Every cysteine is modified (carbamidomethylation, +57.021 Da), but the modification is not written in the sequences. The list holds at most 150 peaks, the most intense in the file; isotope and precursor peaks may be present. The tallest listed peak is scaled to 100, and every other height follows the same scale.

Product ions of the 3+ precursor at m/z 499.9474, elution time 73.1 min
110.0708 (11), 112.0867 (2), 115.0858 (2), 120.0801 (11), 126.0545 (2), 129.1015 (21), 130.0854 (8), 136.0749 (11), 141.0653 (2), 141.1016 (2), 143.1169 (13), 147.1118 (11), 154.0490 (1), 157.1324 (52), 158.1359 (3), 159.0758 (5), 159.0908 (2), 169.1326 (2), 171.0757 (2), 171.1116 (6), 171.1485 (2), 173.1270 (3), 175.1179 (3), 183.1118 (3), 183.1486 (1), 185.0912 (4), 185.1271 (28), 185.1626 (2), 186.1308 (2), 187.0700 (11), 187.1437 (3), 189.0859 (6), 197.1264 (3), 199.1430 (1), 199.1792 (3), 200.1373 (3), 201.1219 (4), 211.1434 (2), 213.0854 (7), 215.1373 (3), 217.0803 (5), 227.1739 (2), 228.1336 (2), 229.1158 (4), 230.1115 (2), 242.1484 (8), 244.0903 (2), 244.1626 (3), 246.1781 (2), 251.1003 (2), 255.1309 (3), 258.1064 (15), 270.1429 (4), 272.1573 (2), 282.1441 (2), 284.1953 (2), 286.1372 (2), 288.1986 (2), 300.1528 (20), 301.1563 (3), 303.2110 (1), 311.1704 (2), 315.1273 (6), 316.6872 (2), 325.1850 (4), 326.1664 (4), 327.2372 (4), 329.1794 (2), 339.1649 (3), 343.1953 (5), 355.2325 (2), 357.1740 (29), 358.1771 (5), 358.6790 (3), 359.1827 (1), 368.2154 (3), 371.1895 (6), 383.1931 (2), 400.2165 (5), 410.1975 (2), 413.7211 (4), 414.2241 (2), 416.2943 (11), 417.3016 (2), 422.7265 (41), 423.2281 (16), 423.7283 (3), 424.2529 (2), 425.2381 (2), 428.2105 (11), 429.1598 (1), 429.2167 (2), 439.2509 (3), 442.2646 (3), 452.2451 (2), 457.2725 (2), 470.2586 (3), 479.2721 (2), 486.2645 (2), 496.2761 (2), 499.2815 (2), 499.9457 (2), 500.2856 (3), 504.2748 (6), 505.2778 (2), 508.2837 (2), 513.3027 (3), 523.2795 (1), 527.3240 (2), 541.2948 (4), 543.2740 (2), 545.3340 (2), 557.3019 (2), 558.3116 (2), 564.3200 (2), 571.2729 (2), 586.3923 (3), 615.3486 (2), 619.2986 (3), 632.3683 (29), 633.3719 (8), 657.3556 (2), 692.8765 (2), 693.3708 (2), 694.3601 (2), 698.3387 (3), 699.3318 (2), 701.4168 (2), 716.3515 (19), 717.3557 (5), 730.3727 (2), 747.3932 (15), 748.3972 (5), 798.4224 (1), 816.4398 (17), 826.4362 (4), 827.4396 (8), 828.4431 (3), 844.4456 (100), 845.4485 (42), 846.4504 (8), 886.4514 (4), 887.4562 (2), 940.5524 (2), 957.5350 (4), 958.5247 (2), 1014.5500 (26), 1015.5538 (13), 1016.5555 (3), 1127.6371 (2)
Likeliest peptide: IADAIGIPDSELRK
Assignment confidence: very high, 99%
Formula: C65H112N18O22
Bonds covered: 13 of 13
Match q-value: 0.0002
Measured neutral mass: 1496.820 Da
Order not shown by the fragments: none
Assignments: 147.1118: y1+ | 303.2110: y2+ | 416.2943: y3+ | 545.3340: y4+ | 632.3683: y5+ | 316.6872: y5++ | 747.3932: y6+ | 844.4456: y7+ | 422.7265: y7++ | 957.5350: y8+ | 479.2721: y8++ | 1014.5500: y9+ | 1127.6371: y10+ | 564.3200: y10++ | 657.3556: y12++ | 692.8765: y13++ | 185.1271: b2+ | 300.1528: b3+ | 371.1895: b4+ | 541.2948: b6+ | 129.1015: y1-H2O+ | 130.0854: y1-NH3+ | 200.1373: y3-NH3++ | 527.3240: y4-H2O+ | 730.3727: y6-NH3+ | 826.4362: y7-H2O+ | 413.7211: y7-H2O++ | 470.2586: y8-H2O++ | 282.1441: b3-H2O+ | 523.2795: b6-H2O+ | 157.1324: a2+ | 272.1573: a3+ | 343.1953: a4+ | 513.3027: a6+ | 499.9457: precursor+++ | 143.1169: int IG-CO | 159.0758: int AD-CO | 171.1116: int IG | 183.1486: int IP-CO | 185.0912: int PD-CO | 187.0700: int AD | 189.0859: int SE-CO | 211.1434: int IP | 213.0854: int PD | 217.0803: int SE | 242.1484: int AIG | 258.1064: int ADA | 284.1953: int IGI | 326.1664: int IPD | 355.2325: int AIGI | 357.1740: int DAIG | 429.1598: int PDSE | 486.2645: int SELR | 698.3387: int PDSELR | 112.0867: imm R-NH3 | 158.1359: a2+ 13C | 186.1308: b2+ 13C | 301.1563: b3+ 13C | 358.1771: int DAIG 13C | 359.1827: int DAIG 13C2 | 414.2241: y7-H2O++ 13C | 417.3016: y3+ 13C | 423.2281: y7++ 13C | 423.7283: y7++ 13C2 | 633.3719: y5+ 13C | 748.3972: y6+ 13C | 845.4485: y7+ 13C | 846.4504: y7+ 13C2 | 1015.5538: y9+ 13C | 1016.5555: y9+ 13C2

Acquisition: Digestion enzyme: trypsin. MS instrument: Q Exactive Plus | fragmentation: HCD.